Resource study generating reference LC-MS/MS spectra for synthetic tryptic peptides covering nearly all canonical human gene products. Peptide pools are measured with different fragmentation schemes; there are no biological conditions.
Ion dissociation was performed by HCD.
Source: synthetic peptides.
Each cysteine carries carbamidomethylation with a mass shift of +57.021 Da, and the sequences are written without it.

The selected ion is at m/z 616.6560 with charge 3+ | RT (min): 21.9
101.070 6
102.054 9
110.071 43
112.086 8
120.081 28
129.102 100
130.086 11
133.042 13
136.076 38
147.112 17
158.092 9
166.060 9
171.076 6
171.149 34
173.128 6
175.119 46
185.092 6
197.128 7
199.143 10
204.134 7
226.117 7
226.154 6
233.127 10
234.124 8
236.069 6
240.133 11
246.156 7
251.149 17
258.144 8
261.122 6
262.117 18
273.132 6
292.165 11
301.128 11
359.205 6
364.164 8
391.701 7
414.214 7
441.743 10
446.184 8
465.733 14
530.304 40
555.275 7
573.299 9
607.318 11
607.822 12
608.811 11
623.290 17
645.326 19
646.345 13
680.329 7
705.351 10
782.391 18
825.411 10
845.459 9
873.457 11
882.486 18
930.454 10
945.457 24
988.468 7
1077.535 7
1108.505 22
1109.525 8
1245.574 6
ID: VVYKLHYYHDGQAVR
Confidence in the match: high, 99%
Modifications: none; Molecular formula: C86H126N24O22; Calculated monoisotopic mass: 1846.9479 Da; Precursor mass error: -0.9 ppm; Share of listed intensity explained: 40%; Backbone bonds with an ion: 8 of 14; Stretches of unproven order: Y3-L5, G11-V14
Identified fragments: 101.070 is immonium Q, 110.071 is immonium H, 112.086 is immonium R-17, 136.076 is immonium Y, 158.092 is y(1)-17, 171.149 is a(2), 175.119 is y(1), 199.143 is b(2), 391.701 is y(7)(2+), 414.214 is int. LHY, 530.304 is y(5), 623.290 is y(10)(2+), 645.326 is y(6), 782.391 is y(7), 825.411 is y(13)(2+), 945.457 is y(8), 1108.505 is y(9), 1245.574 is y(10)